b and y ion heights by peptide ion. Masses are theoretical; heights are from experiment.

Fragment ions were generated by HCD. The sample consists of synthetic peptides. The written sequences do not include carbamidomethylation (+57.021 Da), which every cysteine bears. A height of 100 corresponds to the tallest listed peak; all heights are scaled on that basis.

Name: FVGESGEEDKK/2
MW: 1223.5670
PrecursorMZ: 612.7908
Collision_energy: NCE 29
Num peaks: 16
147.11 3 y1+
247.14 29 b2+
275.21 11 y2+
304.17 5 b3+
390.23 2 y3+
396.69 2 y7++
433.21 3 b4+
489.72 23 y9++
519.28 2 y4+
539.26 14 y10++
705.34 7 y6+
792.37 22 y7+
921.42 5 y8+
950.37 4 b9+
978.44 100 y9+
1077.51 5 y10+

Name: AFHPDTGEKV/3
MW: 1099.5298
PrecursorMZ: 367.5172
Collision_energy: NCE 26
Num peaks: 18
118.09 6 y1+
216.63 2 y4++
219.11 2 b2+
246.18 18 y2+
267.15 3 y5++
284.63 6 b5++
356.17 24 b3+
373.19 12 y7++
375.22 5 y3+
432.25 23 y4+
441.72 21 y8++
515.25 20 y9++
533.29 21 y5+
568.25 16 b5+
648.32 7 y6+
726.32 2 b7+
745.37 100 y7+
855.36 2 b8+

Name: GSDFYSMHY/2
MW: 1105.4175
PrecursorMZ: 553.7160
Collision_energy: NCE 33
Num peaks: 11
145.06 18 b2+
182.08 25 y1+
260.09 26 b3+
269.11 14 y4++
319.14 100 y2+
407.16 3 b4+
450.18 20 y3+
537.21 60 y4+
700.28 73 y5+
847.34 28 y6+
962.37 17 y7+

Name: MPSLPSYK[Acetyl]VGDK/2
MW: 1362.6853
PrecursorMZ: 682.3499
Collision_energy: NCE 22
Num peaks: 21
147.11 2 y1+
229.10 8 b2+
316.13 8 b3+
319.16 4 y3+
418.23 3 y4+
429.22 34 b4+
468.25 15 y8++
524.79 2 y9++
526.27 1 b5+
568.30 3 y10++
588.34 2 y5+
616.83 48 y11++
751.40 1 y6+
838.43 4 y7+
935.48 100 y8+
946.47 2 b8+
1045.54 3 b9+
1048.57 6 y9+
1135.60 15 y10+
1217.59 3 b11+
1232.65 7 y11+

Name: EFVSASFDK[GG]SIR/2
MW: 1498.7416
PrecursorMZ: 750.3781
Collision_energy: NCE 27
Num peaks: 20
175.12 9 y1+
277.12 58 b2+
288.20 3 y2+
375.24 8 y3+
376.19 12 b3+
463.22 5 b4+
483.75 8 y7++
519.27 7 y8++
534.26 4 b5+
562.79 18 y9++
612.32 25 y10++
617.37 11 y4+
621.29 3 b6+
685.86 6 y11++
732.40 28 y5+
879.47 30 y6+
966.50 83 y7+
1037.54 44 y8+
1124.57 100 y9+
1223.64 27 y10+